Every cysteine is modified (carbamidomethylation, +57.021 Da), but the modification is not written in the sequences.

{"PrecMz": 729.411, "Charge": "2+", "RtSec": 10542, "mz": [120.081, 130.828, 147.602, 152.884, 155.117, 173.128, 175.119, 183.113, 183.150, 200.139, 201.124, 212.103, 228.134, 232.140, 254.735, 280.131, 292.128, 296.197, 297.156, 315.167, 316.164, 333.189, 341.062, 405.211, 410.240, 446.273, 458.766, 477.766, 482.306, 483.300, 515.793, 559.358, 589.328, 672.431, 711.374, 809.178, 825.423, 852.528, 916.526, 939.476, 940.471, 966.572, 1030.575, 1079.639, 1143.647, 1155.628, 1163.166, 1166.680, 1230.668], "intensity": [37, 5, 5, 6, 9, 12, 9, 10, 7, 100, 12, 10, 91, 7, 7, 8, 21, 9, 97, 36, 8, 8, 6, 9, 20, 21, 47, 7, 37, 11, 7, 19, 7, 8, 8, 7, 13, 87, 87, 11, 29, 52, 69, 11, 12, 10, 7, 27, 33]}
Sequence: NLSINPM[Oxidation]LLLTGR
Assignment confidence: confident
Mods: oxidation on M7
Backbone bonds with an ion: 11 of 12
Measured neutral mass: 1456.807 Da
Residues the ladder does not order: N1-L2
Annotated peaks: int. LS-CO = 173.128; y1 = 175.119; int. LS-H2O = 183.113; a2 = 200.139; int. LS = 201.124; int. NP = 212.103; b2 = 228.134; y2 = 232.140; b3-H2O = 297.156; b3 = 315.167; y3-NH3 = 316.164; y3 = 333.189; y7++ = 410.240; y4 = 446.273; y8++ = 458.766; y9++ = 515.793; y5 = 559.358; y6 = 672.431; y8-CH4SO = 852.528; y8 = 916.526; y9-CH4SO = 966.572; y9 = 1030.575; y10 = 1143.647; y11 = 1230.668

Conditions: The sample comes from Homo sapiens. The sample: method: Q Exactive, LC-MS/MS. Precursor fragmentation: HCD.